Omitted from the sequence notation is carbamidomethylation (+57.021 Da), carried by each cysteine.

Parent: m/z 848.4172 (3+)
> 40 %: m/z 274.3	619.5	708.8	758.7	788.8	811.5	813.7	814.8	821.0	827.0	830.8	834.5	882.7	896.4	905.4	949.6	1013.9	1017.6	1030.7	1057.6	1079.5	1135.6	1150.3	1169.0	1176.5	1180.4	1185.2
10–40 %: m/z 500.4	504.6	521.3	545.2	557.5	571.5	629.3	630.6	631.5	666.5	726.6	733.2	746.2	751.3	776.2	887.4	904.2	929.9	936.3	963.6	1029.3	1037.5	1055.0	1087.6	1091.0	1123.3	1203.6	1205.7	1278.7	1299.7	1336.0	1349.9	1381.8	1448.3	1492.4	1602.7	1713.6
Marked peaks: y2 +VR at 274.3, y4 +LI at 500.4, y5 +A at 571.5, y7 +QN at 813.7, y9 +GF at 1017.6, y14++ at 811.5, y16++ +FE at 949.6, y17++ +Q at 1013.9, b15++ at 929.9, b18++ +NAL at 1079.5, b19++ +I at 1135.6, b20++ +V at 1185.2, b10-NH3 at 1203.6
Proposed peptides:
1. QNCDQFEKLGE[Methyl]YGFQNALIVR: leaning, 65%
2. QNCDQFEK[Methyl]LGEYGFQNALIVR: doubtful, 10%
3. QNCDQFE[Methyl]KLGEYGFQNALIVR: doubtful, 10%
The fragments leave the site open.
Source protein: Albumin (ALB, P02769) | Location: 413-433 | Measured neutral mass: 2542.230 Da

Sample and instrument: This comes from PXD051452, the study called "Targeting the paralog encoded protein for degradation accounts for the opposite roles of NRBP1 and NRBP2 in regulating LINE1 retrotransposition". Sample organism: Homo sapiens. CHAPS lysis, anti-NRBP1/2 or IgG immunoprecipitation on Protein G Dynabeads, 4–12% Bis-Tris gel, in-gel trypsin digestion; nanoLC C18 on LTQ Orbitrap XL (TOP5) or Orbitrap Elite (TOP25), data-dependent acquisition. Sample conditions: strain: MCF-7; material: cells; extract: immunoprecipitate, in-gel trypsin digest. The digestion used trypsin. Fragment m/z values are accurate only to about 0.5.